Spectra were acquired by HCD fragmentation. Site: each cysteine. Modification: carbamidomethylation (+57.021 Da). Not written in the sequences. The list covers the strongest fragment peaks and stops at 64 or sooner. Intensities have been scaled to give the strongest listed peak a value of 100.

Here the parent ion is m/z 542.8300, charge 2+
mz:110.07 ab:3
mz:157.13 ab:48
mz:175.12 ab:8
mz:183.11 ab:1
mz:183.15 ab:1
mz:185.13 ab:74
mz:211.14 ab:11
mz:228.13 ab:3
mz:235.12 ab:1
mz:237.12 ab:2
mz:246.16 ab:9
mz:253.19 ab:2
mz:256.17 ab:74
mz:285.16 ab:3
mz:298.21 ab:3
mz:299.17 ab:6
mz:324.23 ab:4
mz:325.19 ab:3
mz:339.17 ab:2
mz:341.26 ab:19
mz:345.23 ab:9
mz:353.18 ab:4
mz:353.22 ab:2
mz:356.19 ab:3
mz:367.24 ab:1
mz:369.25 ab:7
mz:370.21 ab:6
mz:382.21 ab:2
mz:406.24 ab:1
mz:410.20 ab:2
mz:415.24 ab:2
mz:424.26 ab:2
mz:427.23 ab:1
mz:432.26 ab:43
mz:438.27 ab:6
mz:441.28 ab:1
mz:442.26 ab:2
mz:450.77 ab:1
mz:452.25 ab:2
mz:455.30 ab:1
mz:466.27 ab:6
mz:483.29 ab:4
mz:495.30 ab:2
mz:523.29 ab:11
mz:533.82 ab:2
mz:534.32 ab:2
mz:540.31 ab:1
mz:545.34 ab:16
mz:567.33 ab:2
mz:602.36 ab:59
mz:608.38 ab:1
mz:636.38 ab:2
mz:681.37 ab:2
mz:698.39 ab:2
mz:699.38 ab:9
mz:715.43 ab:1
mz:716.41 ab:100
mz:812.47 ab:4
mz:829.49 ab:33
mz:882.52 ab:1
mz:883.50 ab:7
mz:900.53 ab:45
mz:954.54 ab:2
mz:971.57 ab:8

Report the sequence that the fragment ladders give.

Neutral mass 1083.645 Da (precursor m/z 542.8300, 2+).

y-ion ladder, read starting at the C-terminus, from H2O plus a proton (19.018):
y1 175.12: +156.10 = R
y2 246.16: +71.04 = A
y3 345.23: +99.07 = V
y4 432.26: +87.03 = S
y5 545.34: +113.08 = L/I
y6 602.36: +57.02 = G
y7 716.41: +114.05 = N
y8 829.49: +113.08 = L/I
y9 900.53: +71.04 = A
y10 971.57: +71.04 = A
Going from the last y ion to the whole peptide (MH+): 113.08 = L/I

We read the b series from the N-terminus, starting from a proton (1.007):
b2 185.13: +184.12 = possibly A + L/I (order not shown)
b3 256.17: +71.04 = A
b4 369.25: +113.08 = L/I
b5 483.29: +114.04 = N
b6 540.31: +57.02 = G

The assignment is LAALNGLSVAR, and calculation gives its mass as 1083.640 Da. These steps cannot tell L from I.

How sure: confident
Explained peaks: 175.12: y1, 246.16: y2, 345.23: y3, 432.26: y4, 545.34: y5, 602.36: y6, 716.41: y7, 829.49: y8, 900.53: y9, 450.77: y9++, 971.57: y10, 185.13: b2, 256.17: b3, 369.25: b4, 483.29: b5, 540.31: b6, 698.39: y7-H2O, 699.38: y7-NH3, 812.47: y8-NH3, 406.24: y8-H2O++, 882.52: y9-H2O, 883.50: y9-NH3, 442.26: y9-NH3++, 954.54: y10-NH3, 466.27: b5-NH3, 523.29: b6-NH3, 636.38: b7-NH3, 157.13: a2, 341.26: a4, 455.30: a5, 533.82: p-H2O++, 534.32: p-NH3++, 228.13: internal-LN, 285.16: internal-LNG, 299.17: internal-ALN, 356.19: internal-ALNG, 370.21: internal-AALN